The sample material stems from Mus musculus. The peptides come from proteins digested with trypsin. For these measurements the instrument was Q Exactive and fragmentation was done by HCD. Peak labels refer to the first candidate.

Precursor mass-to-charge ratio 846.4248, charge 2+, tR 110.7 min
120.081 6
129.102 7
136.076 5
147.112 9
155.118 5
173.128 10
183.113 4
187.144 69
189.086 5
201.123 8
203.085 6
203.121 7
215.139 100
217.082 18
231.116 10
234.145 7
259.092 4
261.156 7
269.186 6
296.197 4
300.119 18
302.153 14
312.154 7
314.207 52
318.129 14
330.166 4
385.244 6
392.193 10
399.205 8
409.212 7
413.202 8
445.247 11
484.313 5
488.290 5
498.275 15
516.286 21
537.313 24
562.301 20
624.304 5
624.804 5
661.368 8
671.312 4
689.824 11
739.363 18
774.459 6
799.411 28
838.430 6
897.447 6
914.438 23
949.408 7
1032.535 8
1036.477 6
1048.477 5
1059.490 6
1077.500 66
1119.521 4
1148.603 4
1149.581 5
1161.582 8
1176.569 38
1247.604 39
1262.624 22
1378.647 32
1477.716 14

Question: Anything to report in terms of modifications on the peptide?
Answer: The answer is no.

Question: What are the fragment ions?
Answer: 147.112 is y1 +K; 234.145 is y2 +S; 537.313 is y4 +RF; 799.411 is y6 +FD; 914.438 is y7 +D; 1077.500 is y8 +Y; 1176.569 is y9 +V; 1247.604 is y10 +A; 624.304 is y10++; 1378.647 is y11 +M; 689.824 is y11++; 1477.716 is y12 +V; 739.363 is y12++; 215.139 is b2 +TL; 314.207 is b3 +V; 445.247 is b4 +M; 516.286 is b5 +A; 129.102 is y1-H2O; 1059.490 is y8-H2O; 296.197 is b3-H2O; 498.275 is b5-H2O; 187.144 is a2; 488.290 is a5; 203.085 is internal MA; 203.121 is internal VM-CO; 231.116 is internal VM; 302.153 is internal VMA; 120.081 is imm. F; 136.076 is imm. Y; 624.804 is y10++ isotope

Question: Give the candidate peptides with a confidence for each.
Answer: TLVMAVYDFDRFSK (very strong, 99%)

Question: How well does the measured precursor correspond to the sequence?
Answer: Calculated m/z: 846.4267; error: -2.3 ppm.

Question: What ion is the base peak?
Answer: Ion b2 is the peak at m/z 215.139: the first 2 residues (TL), charge 1+.